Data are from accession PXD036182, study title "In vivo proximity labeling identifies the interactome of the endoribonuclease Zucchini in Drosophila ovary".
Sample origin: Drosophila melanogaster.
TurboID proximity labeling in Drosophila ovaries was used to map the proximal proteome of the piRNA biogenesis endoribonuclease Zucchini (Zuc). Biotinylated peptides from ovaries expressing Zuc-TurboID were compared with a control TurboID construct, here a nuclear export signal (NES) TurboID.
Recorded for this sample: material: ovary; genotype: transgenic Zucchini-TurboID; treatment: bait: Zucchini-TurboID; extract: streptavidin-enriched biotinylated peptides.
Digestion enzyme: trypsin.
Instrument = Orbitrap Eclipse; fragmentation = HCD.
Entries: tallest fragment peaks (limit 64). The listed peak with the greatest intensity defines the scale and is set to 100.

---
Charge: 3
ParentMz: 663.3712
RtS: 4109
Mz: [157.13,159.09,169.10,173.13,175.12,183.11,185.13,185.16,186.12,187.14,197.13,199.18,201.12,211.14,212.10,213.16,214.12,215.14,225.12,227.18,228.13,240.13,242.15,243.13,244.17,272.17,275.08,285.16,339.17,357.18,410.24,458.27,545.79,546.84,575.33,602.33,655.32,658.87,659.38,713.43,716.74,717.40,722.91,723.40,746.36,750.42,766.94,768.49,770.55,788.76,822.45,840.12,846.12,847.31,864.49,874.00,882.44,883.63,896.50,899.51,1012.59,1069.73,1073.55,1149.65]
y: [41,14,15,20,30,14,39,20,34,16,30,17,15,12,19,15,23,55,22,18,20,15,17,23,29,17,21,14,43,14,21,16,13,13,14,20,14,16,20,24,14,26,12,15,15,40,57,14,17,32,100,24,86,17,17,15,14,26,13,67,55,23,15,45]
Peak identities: 159.09: imm. W, 175.12: y1, 215.14: a2, 225.12: b2-H2O, 243.13: b2, 272.17: y2, 285.16: internal VAN, 339.17: b3-H2O, 357.18: b3, 575.33: y9^2, 713.43: y6, 717.40: y12^2, 766.94: y13^2, 822.45: b8-NH3, 864.49: y15-H2O^2, 899.51: y7, 1012.59: y8, 1149.65: y9
Putative peptide: ELNVVANVHLWSQLLPR
Conf.: 99%
Formula: C91H146N26O24
Theoretical neutral mass: 1987.1003 Da
Mass error: -4.3 ppm
Intensity explained: 40%
Cleavages seen: 10 of 16
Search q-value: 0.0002
Species: Drosophila melanogaster
Residues whose order the peaks leave open: E1-L2, A6-V8, S12-L15